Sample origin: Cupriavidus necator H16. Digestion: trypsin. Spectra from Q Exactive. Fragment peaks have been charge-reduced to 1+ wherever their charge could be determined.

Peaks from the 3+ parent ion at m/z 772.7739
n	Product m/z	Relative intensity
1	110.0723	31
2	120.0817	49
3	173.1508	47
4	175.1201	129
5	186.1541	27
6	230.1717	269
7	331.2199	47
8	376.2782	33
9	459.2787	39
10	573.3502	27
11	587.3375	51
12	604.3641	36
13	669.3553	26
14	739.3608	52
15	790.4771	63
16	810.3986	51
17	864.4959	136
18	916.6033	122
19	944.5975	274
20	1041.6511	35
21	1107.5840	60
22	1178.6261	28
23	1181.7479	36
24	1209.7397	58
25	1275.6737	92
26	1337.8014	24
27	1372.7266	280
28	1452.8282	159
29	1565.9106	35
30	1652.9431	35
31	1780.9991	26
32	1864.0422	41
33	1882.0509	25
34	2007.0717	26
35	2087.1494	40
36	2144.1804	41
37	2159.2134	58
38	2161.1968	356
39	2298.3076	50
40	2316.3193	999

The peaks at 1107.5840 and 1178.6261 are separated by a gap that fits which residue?
The step is 71.0421; alanine (A) has residue mass 71.0371 and matches it.

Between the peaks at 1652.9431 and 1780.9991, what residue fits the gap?
The observed gap, 128.0560, agrees with the residue mass of glutamine (Q), 128.0586.

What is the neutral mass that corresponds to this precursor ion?
By the relation M = (m/z − 1.00728) × 3, M is 2315.300 Da.

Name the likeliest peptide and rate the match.
1. (+229.16)-TQQK(+229.16)PPAGADLSQTFIR: 0.99

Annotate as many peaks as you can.
* 2316.3193 = precursor
* 1372.7266 = y13
* 944.5975 = b4
* 230.1717 = cleaved tag
* 1452.8282 = b10
* 864.4959 = y7
* 175.1201 = y1
* 916.6033 = a4
* 1275.6737 = y12
* 1107.5840 = y10
* 1209.7397 = b7
* 587.3375 = b3
* 120.0817 = Imm-F
* 331.2199 = b1
* 1864.0422 = b14-H2O
* 459.2787 = b2
* 1181.7479 = a7
* 1652.9431 = b12
* 1041.6511 = b5
* 1565.9106 = b11
* 1178.6261 = y11
* 1780.9991 = b13
* 1882.0509 = b14
* 1337.8014 = b9